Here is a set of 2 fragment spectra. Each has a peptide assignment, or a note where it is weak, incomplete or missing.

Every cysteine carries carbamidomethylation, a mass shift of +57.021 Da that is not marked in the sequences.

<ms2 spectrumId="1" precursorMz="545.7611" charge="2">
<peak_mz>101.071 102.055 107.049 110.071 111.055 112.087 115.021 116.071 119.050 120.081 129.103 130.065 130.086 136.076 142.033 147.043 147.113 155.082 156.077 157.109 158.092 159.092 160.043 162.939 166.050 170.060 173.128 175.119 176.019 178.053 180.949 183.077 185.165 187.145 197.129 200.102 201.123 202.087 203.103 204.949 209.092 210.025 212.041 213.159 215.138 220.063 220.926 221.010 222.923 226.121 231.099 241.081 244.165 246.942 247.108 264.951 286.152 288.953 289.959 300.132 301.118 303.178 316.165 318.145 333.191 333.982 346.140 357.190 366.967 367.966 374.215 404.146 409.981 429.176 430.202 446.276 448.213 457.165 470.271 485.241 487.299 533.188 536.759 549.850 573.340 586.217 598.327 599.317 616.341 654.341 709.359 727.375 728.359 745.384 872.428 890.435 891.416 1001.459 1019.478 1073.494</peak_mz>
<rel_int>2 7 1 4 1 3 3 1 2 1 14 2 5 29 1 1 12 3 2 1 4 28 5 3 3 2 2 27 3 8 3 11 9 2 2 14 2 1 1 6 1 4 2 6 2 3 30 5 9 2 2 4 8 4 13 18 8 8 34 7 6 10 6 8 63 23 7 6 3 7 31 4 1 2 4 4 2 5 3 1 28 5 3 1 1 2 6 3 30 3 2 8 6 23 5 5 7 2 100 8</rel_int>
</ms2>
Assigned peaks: none made
Hits: none found

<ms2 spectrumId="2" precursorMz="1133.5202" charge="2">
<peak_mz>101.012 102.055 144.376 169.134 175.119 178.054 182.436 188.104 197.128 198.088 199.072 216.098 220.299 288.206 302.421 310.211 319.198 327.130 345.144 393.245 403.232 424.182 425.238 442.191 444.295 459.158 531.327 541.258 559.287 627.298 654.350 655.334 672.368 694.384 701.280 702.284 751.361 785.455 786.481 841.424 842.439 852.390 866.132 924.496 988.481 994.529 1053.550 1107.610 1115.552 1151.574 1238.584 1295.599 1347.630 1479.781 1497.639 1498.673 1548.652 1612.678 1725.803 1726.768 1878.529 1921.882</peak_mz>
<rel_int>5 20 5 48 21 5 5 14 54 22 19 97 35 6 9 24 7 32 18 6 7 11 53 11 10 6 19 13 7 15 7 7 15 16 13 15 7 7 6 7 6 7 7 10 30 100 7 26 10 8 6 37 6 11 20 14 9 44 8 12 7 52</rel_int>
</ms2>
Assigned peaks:
E immonium	102.055
internal PV-CO	169.134
y1	175.119
a2	188.104
internal PV	197.128
b2-H2O	198.088
b2-NH3	199.072
b2	216.098
y2	288.206
internal PVL	310.211
b3-H2O	327.130
b3	345.144
b4-H2O	424.182
internal PVLD	425.238
b4	442.191
y3	444.295
y4	531.327
b5	541.258
internal PVLDSD	627.298
b6	654.350
y5	694.384
b7-H2O	751.361
y6	841.424
y7-CH4SO	924.496
y7	988.481
y8	1151.574
y9	1238.584
y10	1295.599
y12	1497.639
y13	1612.678
y14	1725.803
y16	1921.882
Hits:
1) NTEPVLDSDGSYFM(ox)YSK(fo)LR: 90%

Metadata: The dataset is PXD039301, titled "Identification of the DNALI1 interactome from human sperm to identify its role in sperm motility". Sampled organism(s): Homo sapiens. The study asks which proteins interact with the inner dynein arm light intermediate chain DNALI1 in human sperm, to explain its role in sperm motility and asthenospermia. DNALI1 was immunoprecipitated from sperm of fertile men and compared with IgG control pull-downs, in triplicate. Sperm lysed in RIPA buffer, immunoprecipitated with anti-DNALI1 or IgG on protein A/G beads, separated by SDS-PAGE, silver stained, in-gel trypsin digested; nanoLC C18 95-min gradient, Orbitrap HCD DDA. Conditions of this sample: material: sperm; treatment: anti-DNALI1 immunoprecipitation; extract: immunoprecipitate, in-gel digest. Digest: trypsin. Mass spectrometer used: Orbitrap Fusion. The software merged each recognised isotope cluster into one peak at charge 1.